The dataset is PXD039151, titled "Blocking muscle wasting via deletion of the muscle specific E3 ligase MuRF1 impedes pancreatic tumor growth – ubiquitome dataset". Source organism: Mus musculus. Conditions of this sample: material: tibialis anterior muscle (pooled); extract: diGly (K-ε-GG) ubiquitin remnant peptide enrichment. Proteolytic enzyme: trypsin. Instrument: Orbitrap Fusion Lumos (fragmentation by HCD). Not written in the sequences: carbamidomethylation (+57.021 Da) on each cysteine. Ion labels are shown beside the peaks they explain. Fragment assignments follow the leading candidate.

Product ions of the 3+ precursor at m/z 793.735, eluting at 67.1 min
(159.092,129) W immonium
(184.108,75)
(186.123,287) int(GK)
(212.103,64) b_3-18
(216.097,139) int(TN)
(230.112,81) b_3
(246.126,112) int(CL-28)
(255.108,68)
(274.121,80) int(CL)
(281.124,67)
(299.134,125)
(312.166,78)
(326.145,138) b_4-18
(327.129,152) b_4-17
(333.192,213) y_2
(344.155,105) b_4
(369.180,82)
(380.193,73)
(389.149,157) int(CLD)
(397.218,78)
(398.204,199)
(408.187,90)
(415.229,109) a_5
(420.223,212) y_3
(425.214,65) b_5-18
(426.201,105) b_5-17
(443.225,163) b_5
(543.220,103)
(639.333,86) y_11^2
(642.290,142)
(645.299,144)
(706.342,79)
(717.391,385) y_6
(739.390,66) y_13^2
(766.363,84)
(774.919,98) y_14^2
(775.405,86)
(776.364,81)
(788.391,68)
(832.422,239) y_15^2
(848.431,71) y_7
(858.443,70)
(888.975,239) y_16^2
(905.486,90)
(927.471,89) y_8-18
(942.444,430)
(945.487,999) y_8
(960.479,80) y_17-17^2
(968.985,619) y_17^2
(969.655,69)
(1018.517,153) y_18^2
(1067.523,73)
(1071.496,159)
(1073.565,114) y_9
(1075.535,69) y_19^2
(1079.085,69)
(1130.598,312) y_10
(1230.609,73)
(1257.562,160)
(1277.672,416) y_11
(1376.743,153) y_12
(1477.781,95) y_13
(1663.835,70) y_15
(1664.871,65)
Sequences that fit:
  AGTNVCLDATVFGKPMPTVSWK, probability 0.99
Modified residues: only the fixed ones | Chemical formula: C106H167N27O31S2 | Source protein: Titin (Ttn, A2ASS6) | Residues: 21098-21119 | Species: Mus musculus | Observed mass: 2378.183 Da